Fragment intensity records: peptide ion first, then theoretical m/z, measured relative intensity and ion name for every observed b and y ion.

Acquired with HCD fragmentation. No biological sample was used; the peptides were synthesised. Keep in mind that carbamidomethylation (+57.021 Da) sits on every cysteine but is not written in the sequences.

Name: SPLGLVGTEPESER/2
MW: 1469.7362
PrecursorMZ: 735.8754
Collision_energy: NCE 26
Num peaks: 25
175.119 2 y1
185.092 8 b2
298.176 9 b3
304.162 1 y2
355.198 20 b4
391.194 3 y3
468.282 36 b5
502.238 1 y9 2+
567.350 33 b6
587.291 1 y11 2+
617.289 24 y5
624.372 5 b7
643.833 2 y12 2+
692.359 9 y13 2+
725.419 3 b8
746.332 9 y6
847.379 15 y7
854.462 5 b9
904.401 100 y8
1003.469 61 y9
1080.557 1 b11
1116.553 11 y10
1173.575 25 y11
1286.659 6 y12
1296.632 1 b13

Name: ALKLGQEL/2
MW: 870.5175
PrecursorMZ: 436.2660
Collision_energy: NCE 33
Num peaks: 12
132.102 90 y1
185.128 19 b2
261.145 4 y2
313.223 7 b3
389.203 4 y3
426.307 11 b4
483.329 6 b5
559.309 7 y5
611.388 18 b6
687.404 100 y6
740.430 18 b7
800.488 13 y7

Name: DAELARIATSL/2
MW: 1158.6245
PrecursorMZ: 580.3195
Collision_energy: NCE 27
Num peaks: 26
132.102 35 y1
187.071 40 b2
219.134 100 y2
316.114 69 b3
320.182 34 y3
328.672 4 b6 2+
385.214 8 b7 2+
391.219 6 y4
420.732 18 b8 2+
429.198 21 b4
471.256 15 b9 2+
487.287 4 y9 2+
500.235 6 b5
504.303 4 y5
514.772 6 b10 2+
522.806 2 y10 2+
656.336 18 b6
660.404 26 y6
731.441 79 y7
769.420 23 b7
840.457 78 b8
844.525 56 y8
941.505 64 b9
973.568 29 y9
1028.537 23 b10
1044.605 2 y10

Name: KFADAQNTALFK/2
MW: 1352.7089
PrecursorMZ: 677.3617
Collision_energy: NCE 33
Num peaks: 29
147.113 61 y1
276.171 39 b2
294.181 100 y2
331.169 2 b6 2+
347.208 17 b3
388.190 5 b7 2+
407.265 35 y3
411.229 1 y7 2+
438.714 19 b8 2+
462.235 20 b4
474.233 4 b9 2+
478.302 26 y4
530.775 1 b10 2+
533.272 9 b5
579.350 20 y5
604.309 1 b11 2+
613.314 1 y11 2+
661.330 12 b6
693.393 20 y6
775.373 8 b7
821.452 12 y7
876.421 9 b8
892.489 30 y8
947.458 34 b9
1007.516 26 y9
1060.542 26 b10
1078.553 60 y10
1207.611 6 b11
1225.621 41 y11